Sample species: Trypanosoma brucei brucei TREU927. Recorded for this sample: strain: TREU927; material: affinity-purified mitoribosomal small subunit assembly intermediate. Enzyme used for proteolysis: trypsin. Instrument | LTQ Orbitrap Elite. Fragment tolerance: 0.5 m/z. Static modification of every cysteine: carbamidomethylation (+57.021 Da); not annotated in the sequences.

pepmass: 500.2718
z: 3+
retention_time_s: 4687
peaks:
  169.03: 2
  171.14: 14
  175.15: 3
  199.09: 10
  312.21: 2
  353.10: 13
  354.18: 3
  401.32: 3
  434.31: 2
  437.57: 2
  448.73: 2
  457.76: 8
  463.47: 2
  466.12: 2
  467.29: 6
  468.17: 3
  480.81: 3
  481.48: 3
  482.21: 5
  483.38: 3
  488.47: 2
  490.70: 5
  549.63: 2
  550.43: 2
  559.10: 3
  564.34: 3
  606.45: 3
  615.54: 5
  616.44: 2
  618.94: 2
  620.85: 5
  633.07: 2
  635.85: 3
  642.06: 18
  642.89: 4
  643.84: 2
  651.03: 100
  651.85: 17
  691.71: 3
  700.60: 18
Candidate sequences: {"VVAISDALQYLLR plus a potassium ion in place of a proton (+37.956 Da), site not determined": "90%"}
From protein: SAM-dependent MTase RsmB/NOP-type domain-containing protein (Tb11.01.8230, Q381D3)
Location: 940-952
Protein's organism: Trypanosoma brucei
Matched peaks:
171.14 a(2)
175.15 y(1)
199.09 b(2)
312.21 b(6)²⁺
401.32 y(3)
564.34 y(4)
615.54 y(10)²⁺
642.06 y(11)-H2O²⁺
651.03 y(11)²⁺
700.60 y(12)²⁺